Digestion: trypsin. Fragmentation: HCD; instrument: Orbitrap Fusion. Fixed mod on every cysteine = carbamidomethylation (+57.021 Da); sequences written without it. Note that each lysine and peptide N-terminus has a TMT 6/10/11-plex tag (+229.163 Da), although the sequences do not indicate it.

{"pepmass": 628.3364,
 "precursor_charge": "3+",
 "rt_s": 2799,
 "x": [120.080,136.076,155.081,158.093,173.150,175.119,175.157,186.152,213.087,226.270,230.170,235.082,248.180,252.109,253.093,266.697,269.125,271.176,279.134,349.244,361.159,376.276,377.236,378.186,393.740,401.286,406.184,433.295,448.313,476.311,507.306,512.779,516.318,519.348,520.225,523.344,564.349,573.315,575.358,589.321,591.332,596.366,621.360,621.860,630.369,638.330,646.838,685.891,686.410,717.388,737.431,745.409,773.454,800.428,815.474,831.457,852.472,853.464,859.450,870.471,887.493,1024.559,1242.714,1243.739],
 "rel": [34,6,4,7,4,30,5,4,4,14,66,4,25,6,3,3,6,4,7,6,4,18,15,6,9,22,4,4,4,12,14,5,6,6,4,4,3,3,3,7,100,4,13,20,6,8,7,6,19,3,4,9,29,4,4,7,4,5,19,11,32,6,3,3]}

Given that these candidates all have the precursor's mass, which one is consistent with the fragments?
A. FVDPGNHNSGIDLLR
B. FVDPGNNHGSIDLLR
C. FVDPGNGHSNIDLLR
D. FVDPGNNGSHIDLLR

Best fit: A
Matched fragment ions of the b and y series: 14 for A, 12 for B, 11 for C and 11 for D.

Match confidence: 0.99
Annotation: 120.08 (immonium F) | 155.08 (internal-PG) | 158.09 (y1-NH3) | 175.12 (y1) | 213.09 (internal-DP) | 230.17 (intact tag) | 252.11 (internal-NH) | 269.13 (internal-PGN) | 271.18 (y2-NH3) | 349.24 (a1) | 377.24 (b1) | 401.29 (y3) | 406.18 (internal-PGNH) | 448.31 (a2) | 476.31 (b2) | 512.78 (y9²⁺) | 516.32 (y4) | 520.23 (internal-PGNHN) | 573.32 (b3-H2O) | 591.33 (b3) | 638.33 (y12-NH3²⁺) | 646.84 (y12²⁺) | 686.41 (y6) | 745.41 (b5) | 773.45 (y7) | 831.46 (a6) | 859.45 (b6) | 870.47 (y8-NH3) | 887.49 (y8) | 1024.56 (y9)